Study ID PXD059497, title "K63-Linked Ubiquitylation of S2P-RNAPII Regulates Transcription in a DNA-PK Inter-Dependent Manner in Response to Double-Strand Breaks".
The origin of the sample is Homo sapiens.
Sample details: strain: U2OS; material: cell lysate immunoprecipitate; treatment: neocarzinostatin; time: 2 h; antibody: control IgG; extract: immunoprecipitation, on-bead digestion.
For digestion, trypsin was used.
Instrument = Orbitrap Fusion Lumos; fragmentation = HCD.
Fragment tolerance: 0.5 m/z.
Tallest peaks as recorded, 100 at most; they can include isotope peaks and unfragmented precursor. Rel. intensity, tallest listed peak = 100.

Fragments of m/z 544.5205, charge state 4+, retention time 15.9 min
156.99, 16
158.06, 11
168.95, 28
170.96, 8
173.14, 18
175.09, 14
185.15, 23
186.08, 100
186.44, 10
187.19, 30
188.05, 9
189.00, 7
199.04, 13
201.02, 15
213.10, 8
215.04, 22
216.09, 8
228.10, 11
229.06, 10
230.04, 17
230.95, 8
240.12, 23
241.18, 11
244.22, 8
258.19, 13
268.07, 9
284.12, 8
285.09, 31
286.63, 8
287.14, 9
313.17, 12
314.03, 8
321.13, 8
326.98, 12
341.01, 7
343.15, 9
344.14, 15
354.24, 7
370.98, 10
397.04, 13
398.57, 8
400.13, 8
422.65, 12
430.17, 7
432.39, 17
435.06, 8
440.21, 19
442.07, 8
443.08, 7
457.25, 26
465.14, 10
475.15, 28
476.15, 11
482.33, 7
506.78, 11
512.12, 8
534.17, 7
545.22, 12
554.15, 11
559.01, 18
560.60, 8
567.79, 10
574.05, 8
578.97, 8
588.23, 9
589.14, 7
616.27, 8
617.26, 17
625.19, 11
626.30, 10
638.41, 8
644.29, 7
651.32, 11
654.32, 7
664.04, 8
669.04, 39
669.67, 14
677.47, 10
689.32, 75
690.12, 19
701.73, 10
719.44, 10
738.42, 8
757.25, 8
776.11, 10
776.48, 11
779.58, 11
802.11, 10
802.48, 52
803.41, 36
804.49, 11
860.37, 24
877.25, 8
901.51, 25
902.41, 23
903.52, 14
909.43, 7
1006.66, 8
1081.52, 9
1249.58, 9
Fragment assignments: 534.17 [y4], 1006.66 [y8], 1249.58 [y10], 669.04 [y11^2+], 719.44 [y12^2+], 776.11 [y13^2+], 228.10 [b3], 343.15 [b4], 457.25 [b5], 554.15 [b6], 738.42 [b8], 802.48 [y14-H2O^2+], 909.43 [b10-NH3], 625.19 [b7 or y10^2+], 860.37 [y15^2+ or y7-NH3]
Suggested sequence: GGIDNPAITSDQELDDKKMK
Confidence: 99%
Modifications: none
Chemical formula: C90H151N25O35S
Mass error: +0.2 ppm
Intensity explained: 17%
Bonds covered: 10 of 19
Protein match: Rho GTPase-activating protein 5 (ARHGAP5, Q13017)
Protein positions: 1209-1228
Species: Homo sapiens
Precursor neutral mass: 2174.053 Da